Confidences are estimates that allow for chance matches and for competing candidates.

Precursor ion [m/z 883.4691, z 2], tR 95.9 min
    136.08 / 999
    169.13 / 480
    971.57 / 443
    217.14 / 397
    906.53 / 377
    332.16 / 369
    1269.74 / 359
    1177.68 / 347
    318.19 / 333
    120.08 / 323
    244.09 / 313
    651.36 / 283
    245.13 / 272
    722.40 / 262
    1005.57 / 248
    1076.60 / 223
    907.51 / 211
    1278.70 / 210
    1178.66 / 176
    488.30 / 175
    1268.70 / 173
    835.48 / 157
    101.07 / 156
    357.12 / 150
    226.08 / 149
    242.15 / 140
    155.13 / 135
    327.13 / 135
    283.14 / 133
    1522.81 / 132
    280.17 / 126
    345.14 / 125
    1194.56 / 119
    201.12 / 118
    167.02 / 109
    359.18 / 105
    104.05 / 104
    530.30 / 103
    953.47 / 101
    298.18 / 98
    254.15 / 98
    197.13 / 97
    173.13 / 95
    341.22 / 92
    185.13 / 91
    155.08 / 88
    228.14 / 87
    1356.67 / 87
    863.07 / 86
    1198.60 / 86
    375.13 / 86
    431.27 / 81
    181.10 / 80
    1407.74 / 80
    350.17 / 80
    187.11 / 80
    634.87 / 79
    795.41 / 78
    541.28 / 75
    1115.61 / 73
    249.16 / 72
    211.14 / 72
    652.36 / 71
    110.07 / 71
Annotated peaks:
| m/z | ion |
|---|---|
| 104.05 | imm M |
| 136.08 | imm Y |
| 155.13 | y1 |
| 185.13 | internal-AL |
| 217.14 | a2 |
| 226.08 | internal-NE-H2O |
| 242.15 | internal-AVA |
| 244.09 | internal-NE |
| 245.13 | b2 |
| 318.19 | y2 |
| 327.13 | internal-NET-H2O |
| 345.14 | internal-NET |
| 357.12 | internal-MNE-H2O |
| 359.18 | b3 |
| 375.13 | internal-MNE |
| 431.27 | y3 |
| 488.30 | y4 |
| 530.30 | y10-NH3++ |
| 651.36 | y5 |
| 722.40 | y6 |
| 835.48 | y7 |
| 906.53 | y8 |
| 1005.57 | y9 |
| 1177.68 | y11 |
| 1278.70 | y12 |
| 1407.74 | y13 |
Assignment: LMNETTAVALAYGIYK[+8.0142] [99%]
Formula: C74[13C]6H128N16[15N]2O24S
Monoisotopic mass: 1764.9212 Da
Intensity explained: 52%

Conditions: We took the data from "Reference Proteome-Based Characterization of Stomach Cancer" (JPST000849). The analysed material came from Homo sapiens. Conditions of this sample: strain: SNU-1; material: cells; health: stomach cancer; fraction: fraction 7. Proteolysis: trypsin. Fragmentation by HCD; spectra measured on Q Exactive.